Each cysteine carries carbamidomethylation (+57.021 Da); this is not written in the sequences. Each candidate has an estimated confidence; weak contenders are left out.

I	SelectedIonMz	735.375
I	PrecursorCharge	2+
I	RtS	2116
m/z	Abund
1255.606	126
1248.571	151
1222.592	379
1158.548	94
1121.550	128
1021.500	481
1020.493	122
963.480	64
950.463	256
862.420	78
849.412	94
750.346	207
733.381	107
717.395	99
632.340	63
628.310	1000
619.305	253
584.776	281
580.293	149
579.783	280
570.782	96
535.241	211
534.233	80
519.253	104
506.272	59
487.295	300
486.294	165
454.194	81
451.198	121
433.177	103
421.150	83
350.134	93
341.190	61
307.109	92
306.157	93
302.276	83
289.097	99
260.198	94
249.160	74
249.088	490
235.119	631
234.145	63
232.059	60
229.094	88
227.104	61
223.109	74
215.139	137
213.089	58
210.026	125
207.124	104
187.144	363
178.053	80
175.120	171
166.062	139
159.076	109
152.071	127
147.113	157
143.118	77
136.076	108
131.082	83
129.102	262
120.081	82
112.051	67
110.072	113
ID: TIPHATVGIECGSK 99%
Modified residues: only the fixed ones
Formula: C62H104N18O21S
Intensity explained: 40%
Bonds covered: 9 of 13
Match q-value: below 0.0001
Protein: Small ribosomal subunit protein uS5c (rps5, D1J736)
Protein positions: 80-93
Order not shown by the fragments: T1-I2, G8-E10, C11-G12
Fragment assignments: immonium H (110.072), y1-H2O (129.102), y1 (147.113), a2 (187.144), b2 (215.139), y2 (234.145), int. PHA (306.157), y4 (451.198), int. PHATV (506.272), y11-H2O^2+ (570.782), y11^2+ (579.783), y12-H2O^2+ (619.305), y12^2+ (628.310), y7 (750.346), y8 (849.412), y9 (950.463), y10 (1021.500), y12 (1255.606)

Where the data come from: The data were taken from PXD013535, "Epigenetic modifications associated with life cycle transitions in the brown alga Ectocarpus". The sample derives from Ectocarpus siliculosus. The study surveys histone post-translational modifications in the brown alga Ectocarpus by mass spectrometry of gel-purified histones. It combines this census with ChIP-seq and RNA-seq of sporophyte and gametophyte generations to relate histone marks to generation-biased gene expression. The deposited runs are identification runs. Experimental condition: strain: Ec32; material: histones from isolated nuclei; extract: acid-extracted histones, SDS-PAGE gel band, protease digest. The peptides come from proteins digested with trypsin. The mass spectrometer used was Q Exactive HF-X, with HCD as the fragmentation method.